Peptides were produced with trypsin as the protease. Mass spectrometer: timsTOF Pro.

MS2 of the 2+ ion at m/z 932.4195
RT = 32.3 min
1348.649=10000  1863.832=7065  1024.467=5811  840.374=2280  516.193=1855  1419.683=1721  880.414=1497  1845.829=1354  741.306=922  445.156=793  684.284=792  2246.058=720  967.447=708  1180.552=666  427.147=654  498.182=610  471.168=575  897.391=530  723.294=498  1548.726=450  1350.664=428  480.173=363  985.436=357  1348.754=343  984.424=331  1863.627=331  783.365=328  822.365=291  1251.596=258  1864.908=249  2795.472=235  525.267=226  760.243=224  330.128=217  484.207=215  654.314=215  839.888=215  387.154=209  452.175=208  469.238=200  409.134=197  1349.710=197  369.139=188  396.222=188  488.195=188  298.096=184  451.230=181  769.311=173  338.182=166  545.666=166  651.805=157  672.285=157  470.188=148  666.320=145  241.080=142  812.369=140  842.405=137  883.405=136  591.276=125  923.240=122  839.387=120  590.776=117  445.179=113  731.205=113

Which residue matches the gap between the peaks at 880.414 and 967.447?
The peaks are 87.033 apart, matching serine (S) with residue mass 87.032.

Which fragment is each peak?
330.128 [EEA internal]; 338.182 [y2]; 427.147 [b4-H2O]; 445.156 [b4]; 469.238 [PAGVGS internal]; 488.195 [a5]; 498.182 [b5-H2O]; 516.193 [b5]; 590.776 [y11++]; 591.276 [y11++ iso1]; 666.320 [y13-NH3++]; 684.284 [b7]; 723.294 [b8-H2O]; 741.306 [b8]; 783.365 [y6]; 822.365 [b9-H2O]; 839.387 [y16++]; 839.888 [y16++ iso1]; 840.374 [b9]; 880.414 [y7]; 897.391 [b10]; 967.447 [y8]; 984.424 [b11]; 985.436 [b11 iso1]; 1024.467 [y9]; 1180.552 [y11]; 1251.596 [y12]; 1348.649 [y13]; 1419.683 [y14]; 1548.726 [y15]; 1863.832 [precursor]

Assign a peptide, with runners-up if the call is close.
- EGEEAPAGVGSPSETQYR, almost certain

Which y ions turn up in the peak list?
y2, y6, y7, y8, y9, y11, y12, y13, y14, y15 and y16.

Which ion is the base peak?
The signal at m/z 1348.649 is annotated y13: the last 13 residues (PAGVGSPSETQYR), charge 1+.